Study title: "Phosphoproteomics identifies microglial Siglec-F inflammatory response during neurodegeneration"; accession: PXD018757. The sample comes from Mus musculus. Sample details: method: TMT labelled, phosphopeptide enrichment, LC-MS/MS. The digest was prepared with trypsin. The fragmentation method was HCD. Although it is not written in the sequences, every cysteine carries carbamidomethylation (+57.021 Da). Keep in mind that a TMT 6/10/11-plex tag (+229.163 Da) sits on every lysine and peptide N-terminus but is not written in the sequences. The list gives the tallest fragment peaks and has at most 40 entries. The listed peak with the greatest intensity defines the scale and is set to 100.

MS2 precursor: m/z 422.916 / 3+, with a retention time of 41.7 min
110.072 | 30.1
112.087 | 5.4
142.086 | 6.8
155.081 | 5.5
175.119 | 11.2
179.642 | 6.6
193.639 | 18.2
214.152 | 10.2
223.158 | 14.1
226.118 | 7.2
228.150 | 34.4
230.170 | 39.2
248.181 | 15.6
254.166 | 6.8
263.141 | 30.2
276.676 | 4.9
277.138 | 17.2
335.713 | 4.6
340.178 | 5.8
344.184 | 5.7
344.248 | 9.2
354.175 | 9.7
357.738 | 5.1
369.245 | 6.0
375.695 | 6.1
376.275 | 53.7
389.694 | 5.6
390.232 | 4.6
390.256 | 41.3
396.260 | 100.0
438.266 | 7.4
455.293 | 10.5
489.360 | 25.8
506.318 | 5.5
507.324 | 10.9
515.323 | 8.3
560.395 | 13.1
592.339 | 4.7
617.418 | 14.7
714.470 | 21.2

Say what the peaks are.
R-NH3 immonium (112.087), PG internal (155.081), b1++ (193.639), PGA internal (226.118), b2-H3PO4++ (228.150), tag ion (230.170), b3-H3PO4++ (276.676), b2++ (277.138), b4++ (354.175), y5++ (357.738), y1 (376.275), b5++ (389.694), precursor-H3PO4+++ (390.256), b2-H3PO4 (455.293), y2 (489.360), y3 (560.395), y4 (617.418), y5 (714.470)

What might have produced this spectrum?
RS(ph)PGAIK (confident, 99%)

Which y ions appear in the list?
y1, y2, y3, y4 and y5.

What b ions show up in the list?
b1, b2, b4 and b5.

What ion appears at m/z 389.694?
m/z 389.694 represents b5++, namely the first 5 residues (RSPGA), charge 2+.

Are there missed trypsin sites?
1, after R1.